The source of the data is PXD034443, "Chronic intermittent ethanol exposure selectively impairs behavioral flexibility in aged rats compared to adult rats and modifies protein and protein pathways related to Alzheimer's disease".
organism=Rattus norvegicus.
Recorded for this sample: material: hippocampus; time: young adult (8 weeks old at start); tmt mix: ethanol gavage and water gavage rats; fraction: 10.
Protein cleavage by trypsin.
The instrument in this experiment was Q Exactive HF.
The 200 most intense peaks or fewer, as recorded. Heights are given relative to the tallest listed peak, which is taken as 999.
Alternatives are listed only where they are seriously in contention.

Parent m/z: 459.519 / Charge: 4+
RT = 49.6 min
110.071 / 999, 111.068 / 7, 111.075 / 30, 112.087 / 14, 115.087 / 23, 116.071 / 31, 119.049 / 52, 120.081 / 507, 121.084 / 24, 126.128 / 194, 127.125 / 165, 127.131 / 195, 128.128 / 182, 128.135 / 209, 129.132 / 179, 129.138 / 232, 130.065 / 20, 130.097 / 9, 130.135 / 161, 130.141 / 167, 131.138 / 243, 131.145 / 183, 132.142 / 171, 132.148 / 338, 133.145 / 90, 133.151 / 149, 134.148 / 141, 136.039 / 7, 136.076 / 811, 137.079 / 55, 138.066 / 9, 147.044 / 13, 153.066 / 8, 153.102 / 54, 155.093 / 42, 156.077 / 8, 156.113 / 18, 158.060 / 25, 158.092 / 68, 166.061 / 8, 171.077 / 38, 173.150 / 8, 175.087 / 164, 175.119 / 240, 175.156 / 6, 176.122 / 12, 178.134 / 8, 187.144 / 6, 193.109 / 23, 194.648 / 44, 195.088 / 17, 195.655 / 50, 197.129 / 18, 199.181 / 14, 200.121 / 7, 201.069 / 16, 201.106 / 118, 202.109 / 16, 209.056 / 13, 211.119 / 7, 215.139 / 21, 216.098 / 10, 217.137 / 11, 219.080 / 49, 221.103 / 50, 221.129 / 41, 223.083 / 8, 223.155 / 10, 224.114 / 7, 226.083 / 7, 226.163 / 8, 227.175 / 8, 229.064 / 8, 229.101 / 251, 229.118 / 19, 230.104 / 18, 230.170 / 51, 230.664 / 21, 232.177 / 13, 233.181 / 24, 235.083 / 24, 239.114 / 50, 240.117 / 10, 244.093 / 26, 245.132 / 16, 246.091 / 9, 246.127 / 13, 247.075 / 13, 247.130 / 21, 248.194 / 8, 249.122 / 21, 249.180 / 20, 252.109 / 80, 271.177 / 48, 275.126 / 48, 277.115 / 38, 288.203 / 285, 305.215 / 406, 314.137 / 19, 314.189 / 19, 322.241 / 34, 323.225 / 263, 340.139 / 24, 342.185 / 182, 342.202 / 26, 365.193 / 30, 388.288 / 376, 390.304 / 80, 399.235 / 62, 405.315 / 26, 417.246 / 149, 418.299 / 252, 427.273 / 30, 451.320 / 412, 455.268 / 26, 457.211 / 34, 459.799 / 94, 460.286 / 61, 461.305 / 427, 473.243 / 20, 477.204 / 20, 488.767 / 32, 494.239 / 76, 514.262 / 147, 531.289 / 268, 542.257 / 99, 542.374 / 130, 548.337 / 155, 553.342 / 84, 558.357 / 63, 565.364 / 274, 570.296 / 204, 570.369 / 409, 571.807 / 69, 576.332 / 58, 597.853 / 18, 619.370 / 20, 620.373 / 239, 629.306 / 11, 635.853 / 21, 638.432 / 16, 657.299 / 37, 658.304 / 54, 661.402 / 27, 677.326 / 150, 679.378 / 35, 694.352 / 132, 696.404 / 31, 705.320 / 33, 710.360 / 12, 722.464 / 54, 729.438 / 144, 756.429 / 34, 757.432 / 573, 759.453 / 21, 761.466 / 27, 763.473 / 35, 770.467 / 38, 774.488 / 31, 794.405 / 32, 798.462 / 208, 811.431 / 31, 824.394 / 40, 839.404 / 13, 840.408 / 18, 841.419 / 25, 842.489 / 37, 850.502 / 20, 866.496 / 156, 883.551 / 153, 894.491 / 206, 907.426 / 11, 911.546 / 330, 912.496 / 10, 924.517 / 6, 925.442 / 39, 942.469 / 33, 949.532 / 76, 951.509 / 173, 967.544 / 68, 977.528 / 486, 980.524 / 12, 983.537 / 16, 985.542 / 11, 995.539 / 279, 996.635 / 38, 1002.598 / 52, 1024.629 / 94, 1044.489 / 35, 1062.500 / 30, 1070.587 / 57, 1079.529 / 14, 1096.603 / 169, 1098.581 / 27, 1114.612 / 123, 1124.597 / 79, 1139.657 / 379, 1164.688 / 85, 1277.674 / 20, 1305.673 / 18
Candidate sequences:
* HK[+304.2071]PMLIDMNK[+304.2071], probability 0.99
Modified residues: a TMTpro tag on K2 and a TMTpro tag on K10
Molecular formula: C69[13C]14H141N17[15N]4O20S2
Calculated mass: 1834.0454 Da
Intensity explained: 42%
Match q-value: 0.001
Neutral mass: 1834.047 Da
Annotated peaks: 451.320 -> y1, 226.163 -> y1++, 565.364 -> y2, 696.404 -> y3, 811.431 -> y4, 924.517 -> y5, 570.369 -> b2, 798.462 -> b4, 911.546 -> b5, 1024.629 -> b6, 1139.657 -> b7, 635.853 -> b8++, 548.337 -> y2-NH3, 679.378 -> y3-NH3, 794.405 -> y4-NH3, 553.342 -> b2-NH3, 542.374 -> a2, 770.467 -> a4, 883.551 -> a5, 996.635 -> a6, 342.185 -> PML internal, 342.202 -> LID internal, 455.268 -> PMLI internal, 473.243 -> MLID internal, 570.296 -> PMLID internal, 661.402 -> K[+304.2071]PM internal, 774.488 -> K[+304.2071]PML internal, 110.071 -> imm(H), 305.215 -> intact tag, 126.128 -> reporter ion, 127.125 -> reporter ion, 127.131 -> reporter ion, 128.128 -> reporter ion, 128.135 -> reporter ion, 129.132 -> reporter ion, 129.138 -> reporter ion, 130.135 -> reporter ion, 130.141 -> reporter ion, 131.138 -> reporter ion, 131.145 -> reporter ion, 132.142 -> reporter ion, 132.148 -> reporter ion, 133.145 -> reporter ion, 133.151 -> reporter ion, 134.148 -> reporter ion, 111.075 -> imm(H) 13C